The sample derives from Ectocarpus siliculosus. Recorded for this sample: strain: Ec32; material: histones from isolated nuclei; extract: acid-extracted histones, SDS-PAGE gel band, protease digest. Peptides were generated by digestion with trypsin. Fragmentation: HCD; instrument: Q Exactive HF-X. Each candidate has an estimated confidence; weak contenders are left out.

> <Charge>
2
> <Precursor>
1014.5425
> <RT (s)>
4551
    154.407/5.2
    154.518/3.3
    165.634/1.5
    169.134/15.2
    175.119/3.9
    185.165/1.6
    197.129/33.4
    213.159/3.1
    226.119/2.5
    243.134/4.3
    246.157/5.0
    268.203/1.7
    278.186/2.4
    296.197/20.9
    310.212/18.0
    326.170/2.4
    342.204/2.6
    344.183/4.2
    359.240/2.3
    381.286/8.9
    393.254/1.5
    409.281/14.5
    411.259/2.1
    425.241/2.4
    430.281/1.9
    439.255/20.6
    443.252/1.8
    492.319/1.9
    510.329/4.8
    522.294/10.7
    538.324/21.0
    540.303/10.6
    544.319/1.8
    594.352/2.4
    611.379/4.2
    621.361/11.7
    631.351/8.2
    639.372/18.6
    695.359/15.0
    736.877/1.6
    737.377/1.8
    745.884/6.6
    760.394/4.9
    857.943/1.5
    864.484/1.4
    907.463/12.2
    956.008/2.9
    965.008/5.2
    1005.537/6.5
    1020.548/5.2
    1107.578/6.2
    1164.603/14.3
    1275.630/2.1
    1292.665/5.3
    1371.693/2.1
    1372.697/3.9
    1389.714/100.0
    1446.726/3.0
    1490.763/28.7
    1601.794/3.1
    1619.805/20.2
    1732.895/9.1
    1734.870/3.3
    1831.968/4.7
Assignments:
* 175.12 = y1
* 246.16 = y2
* 359.24 = y3
* 430.28 = y4
* 544.32 = y5
* 631.35 = y6
* 760.39 = y7
* 907.46 = y8
* 1020.55 = y9
* 1107.58 = y10
* 1164.60 = y11
* 1292.67 = y12
* 1389.71 = y13
* 695.36 = y13 2+
* 1490.76 = y14
* 745.88 = y14 2+
* 1619.81 = y15
* 1732.90 = y16
* 1831.97 = y17
* 965.01 = y18 2+
* 197.13 = b2
* 296.20 = b3
* 409.28 = b4
* 538.32 = b5
* 639.37 = b6
* 864.48 = b8
* 1275.63 = y12-NH3
* 1371.69 = y13-H2O
* 1372.70 = y13-NH3
* 736.88 = y14-H2O 2+
* 737.38 = y14-NH3 2+
* 1601.79 = y15-H2O
* 857.94 = y16-H2O 2+
* 956.01 = y18-H2O 2+
* 278.19 = b3-H2O
* 621.36 = b6-H2O
* 169.13 = a2
* 268.20 = a3
* 381.29 = a4
* 510.33 = a5
* 611.38 = a6
* 1005.54 = p-H2O 2+
* 185.17 = internal VL-CO
* 213.16 = internal VL
* 226.12 = internal PQ
* 243.13 = internal LE
* 310.21 = internal PVL
* 326.17 = internal LET-H2O
* 342.20 = internal VLE
* 344.18 = internal LET
* 439.26 = internal PVLE
* 443.25 = internal VLET
* 540.30 = internal PVLET
Peptide: VPVLETPQGSIFESNAIAR
Conf.: near certain
Chemical formula: C90H146N24O29; Calculated mass: 2027.0688 Da; Bonds covered: 18 of 18; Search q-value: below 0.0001; Protein: Eukaryotic elongation factor-1 B gamma (EEF1Bgamma, D7G6C4); Organism: Ectocarpus siliculosus; Measured neutral mass: 2027.070 Da; Order not fixed by the main ion series: none